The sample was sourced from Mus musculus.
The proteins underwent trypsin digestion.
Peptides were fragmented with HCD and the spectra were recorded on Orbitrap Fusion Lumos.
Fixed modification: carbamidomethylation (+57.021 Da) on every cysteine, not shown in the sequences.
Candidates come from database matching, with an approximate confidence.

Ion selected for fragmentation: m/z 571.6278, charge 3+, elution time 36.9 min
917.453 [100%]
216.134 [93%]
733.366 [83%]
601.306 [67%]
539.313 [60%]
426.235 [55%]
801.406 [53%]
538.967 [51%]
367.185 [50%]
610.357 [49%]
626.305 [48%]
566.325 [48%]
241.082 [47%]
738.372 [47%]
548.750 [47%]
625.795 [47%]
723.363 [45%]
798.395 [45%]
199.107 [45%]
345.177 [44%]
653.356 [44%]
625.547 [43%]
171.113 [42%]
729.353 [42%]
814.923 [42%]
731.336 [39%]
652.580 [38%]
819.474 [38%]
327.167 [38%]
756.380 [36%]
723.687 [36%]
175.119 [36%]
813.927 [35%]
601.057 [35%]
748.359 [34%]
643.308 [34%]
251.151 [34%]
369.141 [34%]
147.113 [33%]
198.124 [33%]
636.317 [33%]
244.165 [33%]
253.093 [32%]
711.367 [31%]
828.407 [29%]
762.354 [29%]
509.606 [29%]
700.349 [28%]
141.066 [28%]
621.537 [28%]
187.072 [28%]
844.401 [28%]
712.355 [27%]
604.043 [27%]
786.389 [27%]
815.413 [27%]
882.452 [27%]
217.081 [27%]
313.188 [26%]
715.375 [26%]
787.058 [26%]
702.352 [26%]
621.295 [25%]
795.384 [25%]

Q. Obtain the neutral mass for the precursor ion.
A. 1711.862 Da, from (m/z − 1.00728) × 3.

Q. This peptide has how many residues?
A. A total of 16 residues.

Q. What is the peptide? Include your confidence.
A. ADPTVQLAPSPPKS(ph)PK [99%]

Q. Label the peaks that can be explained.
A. {"147.113": "y1", "187.072": "b2", "244.165": "y2", "313.188": "y3-H3PO4", "367.185": "y6^2", "426.235": "internal PTVQ", "509.606": "y14^3", "538.967": "prec-H3PO4^3", "566.325": "y11-H3PO4^2", "610.357": "internal PTVQLA", "636.317": "y5", "715.375": "y13^2", "733.366": "y6", "819.474": "y8-H3PO4", "917.453": "y8"}